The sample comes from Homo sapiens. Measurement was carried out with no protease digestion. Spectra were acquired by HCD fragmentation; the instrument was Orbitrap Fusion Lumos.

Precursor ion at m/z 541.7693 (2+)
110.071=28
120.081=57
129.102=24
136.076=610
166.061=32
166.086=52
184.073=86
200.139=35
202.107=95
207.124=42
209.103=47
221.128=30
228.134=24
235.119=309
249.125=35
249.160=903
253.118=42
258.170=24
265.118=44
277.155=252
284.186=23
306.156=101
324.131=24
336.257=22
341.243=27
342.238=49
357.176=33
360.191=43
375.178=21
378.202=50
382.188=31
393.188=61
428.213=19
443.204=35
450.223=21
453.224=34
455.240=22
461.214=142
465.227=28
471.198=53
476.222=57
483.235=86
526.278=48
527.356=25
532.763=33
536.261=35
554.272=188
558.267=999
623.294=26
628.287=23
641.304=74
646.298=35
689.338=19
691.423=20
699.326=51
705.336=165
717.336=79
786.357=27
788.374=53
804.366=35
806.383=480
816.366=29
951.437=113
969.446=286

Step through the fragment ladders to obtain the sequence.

The precursor, m/z 541.7693 with charge state 2+, has neutral mass 1081.524 Da.

y ladder from the C-terminus, baseline water + proton = 19.018:
y1 166.086: +147.068 = F
y2 253.118: +87.032 = S
y4 461.214: +208.096 = a gap that fits A + H (order open)
y5 558.267: +97.053 = P
y6 705.336: +147.069 = F
y7 806.383: +101.047 = T
y8 969.446: +163.063 = Y
Between the last y ion and the whole peptide (MH+): 113.09 = L/I

b series, reading in from the N-terminus, initial value a proton (1.007):
b2 277.155: +276.148 = a gap that fits L/I + Y (order open)
b3 378.202: +101.047 = T

Reading, N- to C-terminus: LYTFP(208.096 Da)SF (unresolved stretches are given as masses). Read L as L or I.

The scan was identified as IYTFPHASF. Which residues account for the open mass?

- HA: calculated 208.096, observed 208.096
Total: 1081.523 Da calculated, 1081.524 Da from the precursor.

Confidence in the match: 98%
Annotation:
ion	m/z
immonium H	110.071
immonium F	120.081
immonium Y	136.076
y1	166.086
int PH-CO	207.124
int HA	209.103
int TF-CO	221.128
int PH	235.119
int TF	249.125
a2	249.160
y2	253.118
int YT	265.118
b2	277.155
int PHA	306.156
b3-H2O	360.191
b3	378.202
int FPH	382.188
int PHAS	393.188
y4-H2O	443.204
b8-H2O^2+	450.223
int FPHA	453.224
y4	461.214
y8-H2O^2+	476.222
int TFPH	483.235
parent-H2O^2+	532.763
y5	558.267
y6	705.336
y7-H2O	788.374
y7	806.383
y8-H2O	951.437
y8	969.446